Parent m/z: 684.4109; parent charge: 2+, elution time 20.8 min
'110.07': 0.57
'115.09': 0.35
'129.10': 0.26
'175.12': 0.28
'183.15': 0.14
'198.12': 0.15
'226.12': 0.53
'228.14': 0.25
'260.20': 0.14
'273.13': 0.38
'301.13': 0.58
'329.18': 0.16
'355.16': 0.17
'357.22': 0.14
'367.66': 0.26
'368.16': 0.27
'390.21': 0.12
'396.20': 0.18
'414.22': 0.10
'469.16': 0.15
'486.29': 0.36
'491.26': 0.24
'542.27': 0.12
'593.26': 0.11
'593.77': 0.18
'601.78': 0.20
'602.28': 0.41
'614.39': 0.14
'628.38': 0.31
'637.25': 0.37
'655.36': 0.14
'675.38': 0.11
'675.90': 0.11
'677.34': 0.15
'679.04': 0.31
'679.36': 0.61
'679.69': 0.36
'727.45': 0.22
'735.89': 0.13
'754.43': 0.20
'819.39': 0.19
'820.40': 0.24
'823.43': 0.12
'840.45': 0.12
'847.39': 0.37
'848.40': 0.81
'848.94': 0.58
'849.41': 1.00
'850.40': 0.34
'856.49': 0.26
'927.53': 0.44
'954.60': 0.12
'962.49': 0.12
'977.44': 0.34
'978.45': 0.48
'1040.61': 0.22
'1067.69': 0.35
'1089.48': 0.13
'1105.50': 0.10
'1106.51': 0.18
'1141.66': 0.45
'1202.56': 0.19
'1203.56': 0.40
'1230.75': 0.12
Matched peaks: 260.20 y2 +LK, 486.29 y4 +PE, 614.39 y5 +K, 954.60 y8 +QLV, 1067.69 y9 +L, 1230.75 y10 +Y, 301.13 b2 +HY, 414.22 b3 +L, 542.27 b4 +Q, 655.36 b5 +L, 754.43 b6 +V, 129.10 y1-18, 396.20 b3-18, 273.13 a2, 110.07 Imm-H
What it could be:
  HYLQLVKPELK - strong, 90%
Chemical formula: C65H106N16O16 | Calculated mass: 1366.7973 Da | Intensity explained: 21% | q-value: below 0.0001 | Neutral mass: 1366.807 Da
Another precursor seems to contribute: GCNHGPAPIPQEGNWTQSR (3+), giving 175.12 y1, 390.21 y3, 469.16 b5, 491.26 y4, 637.25 b7, 677.34 y5, 847.39 b9, 977.44 y8, 1105.50 y9, 1202.56 y10

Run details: This sample is of Akkermansia muciniphila ATCC BAA-835 origin. Protein cleavage by trypsin. Acquisition details: instrument Orbitrap Exploris 480, fragmentation HCD.